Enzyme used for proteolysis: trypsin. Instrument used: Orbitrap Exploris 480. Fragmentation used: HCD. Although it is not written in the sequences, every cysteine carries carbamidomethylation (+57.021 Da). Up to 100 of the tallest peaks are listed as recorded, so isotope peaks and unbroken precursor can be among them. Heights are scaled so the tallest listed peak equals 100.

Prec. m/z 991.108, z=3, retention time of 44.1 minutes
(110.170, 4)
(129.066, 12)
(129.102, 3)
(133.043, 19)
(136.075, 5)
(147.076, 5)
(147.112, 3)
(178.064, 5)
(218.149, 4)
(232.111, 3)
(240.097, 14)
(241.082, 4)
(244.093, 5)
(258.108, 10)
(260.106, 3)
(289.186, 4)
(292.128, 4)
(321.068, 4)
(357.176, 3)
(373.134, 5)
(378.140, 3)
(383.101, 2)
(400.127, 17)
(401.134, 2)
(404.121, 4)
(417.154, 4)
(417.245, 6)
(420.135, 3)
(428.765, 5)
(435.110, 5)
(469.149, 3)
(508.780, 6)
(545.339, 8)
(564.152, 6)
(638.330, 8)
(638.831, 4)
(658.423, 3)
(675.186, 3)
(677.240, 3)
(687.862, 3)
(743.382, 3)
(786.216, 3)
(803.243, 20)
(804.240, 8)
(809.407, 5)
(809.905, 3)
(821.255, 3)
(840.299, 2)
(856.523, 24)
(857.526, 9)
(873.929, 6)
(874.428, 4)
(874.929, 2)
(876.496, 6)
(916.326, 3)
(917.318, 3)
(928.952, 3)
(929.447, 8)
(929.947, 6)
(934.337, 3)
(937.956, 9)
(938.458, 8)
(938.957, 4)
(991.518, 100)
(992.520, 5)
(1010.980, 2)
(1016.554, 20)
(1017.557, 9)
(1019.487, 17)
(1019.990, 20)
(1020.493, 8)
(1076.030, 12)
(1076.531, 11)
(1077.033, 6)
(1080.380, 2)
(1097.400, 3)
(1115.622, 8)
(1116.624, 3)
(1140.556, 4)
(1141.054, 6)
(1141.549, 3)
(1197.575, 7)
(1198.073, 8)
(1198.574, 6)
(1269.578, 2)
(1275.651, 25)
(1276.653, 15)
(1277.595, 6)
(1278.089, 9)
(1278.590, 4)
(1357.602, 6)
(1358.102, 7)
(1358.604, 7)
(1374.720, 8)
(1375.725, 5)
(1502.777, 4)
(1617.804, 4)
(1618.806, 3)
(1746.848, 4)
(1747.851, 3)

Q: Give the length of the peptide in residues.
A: A total of 24 residues.

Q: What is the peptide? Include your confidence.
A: {"EQCCNELYQEDQVCVCPTLKQAAK": "99%"}

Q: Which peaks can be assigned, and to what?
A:
  147.112 y1
  218.149 y2
  289.186 y3
  417.245 y4
  545.339 y5
  658.423 y6
  856.523 y8
  428.765 y8²⁺
  1016.554 y9
  508.780 y9²⁺
  1115.622 y10
  1275.651 y11
  638.330 y11²⁺
  1374.720 y12
  687.862 y12²⁺
  1502.777 y13
  1617.804 y14
  809.407 y14²⁺
  1746.848 y15
  873.929 y15²⁺
  937.956 y16²⁺
  1019.487 y17²⁺
  1076.030 y18²⁺
  1140.556 y19²⁺
  1197.575 y20²⁺
  1277.595 y21²⁺
  1357.602 y22²⁺
  258.108 b2
  821.255 b6
  934.337 b7
  1097.400 b8
  129.102 y1-H2O
  743.382 y13-NH3²⁺
  928.952 y16-H2O²⁺
  929.447 y16-NH3²⁺
  1010.980 y17-NH3²⁺
  240.097 b2-H2O
  241.082 b2-NH3
  400.127 b3-H2O
  675.186 b5-NH3
  803.243 b6-H2O
  916.326 b7-H2O
  917.318 b7-NH3
  1080.380 b8-NH3
  232.111 int VC-CO
  244.093 int NE
  260.106 int VC
  292.128 int YQ
  321.068 int CC
  357.176 int NEL
  373.134 int QED
  404.121 int CNE
  420.135 int CVC
  435.110 int CCN
  564.152 int CCNE
  133.043 immonium C(cam)
  136.075 immonium Y
  401.134 b3-H2O iso1
  638.831 y11²⁺ iso1
  804.240 b6-H2O iso1
  809.905 y14²⁺ iso1
  857.526 y8 iso1
  874.428 y15²⁺ iso1
  874.929 y15²⁺ iso2
  929.947 y16-NH3²⁺ iso1
  938.458 y16²⁺ iso1
  938.957 y16²⁺ iso2
  1017.557 y9 iso1
  1019.990 y17²⁺ iso1
  1020.493 y17²⁺ iso2
  1076.531 y18²⁺ iso1
  1077.033 y18²⁺ iso2
  1116.624 y10 iso1
  1141.054 y19²⁺ iso1
  1141.549 y19²⁺ iso2
  1198.073 y20²⁺ iso1
  1198.574 y20²⁺ iso2
  1276.653 y11 iso1
  1278.089 y21²⁺ iso1
  1278.590 y21²⁺ iso2
  1358.102 y22²⁺ iso1
  1358.604 y22²⁺ iso2
  1375.725 y12 iso1
  1618.806 y14 iso1
  1747.851 y15 iso1